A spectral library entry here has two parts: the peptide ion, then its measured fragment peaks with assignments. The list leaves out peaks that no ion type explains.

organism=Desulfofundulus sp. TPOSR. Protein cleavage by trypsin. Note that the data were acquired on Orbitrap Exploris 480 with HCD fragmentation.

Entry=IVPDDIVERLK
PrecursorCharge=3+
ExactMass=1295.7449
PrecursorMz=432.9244
ProductMz	rel. int.	label
185.09	23	internal PD-CO
185.17	100	a2
213.09	26	internal PD
213.16	26	b2
328.11	55	internal PDD
362.21	34	y9^3
379.25	10	y6^2
416.30	9	y3
436.77	16	y7^2
441.20	16	internal PDDI
494.28	13	y8^2
542.81	100	y9^2
545.34	23	y4
644.41	58	y5
757.50	22	y6
872.52	38	y7
987.55	51	y8
END
Estimated probability: 0.99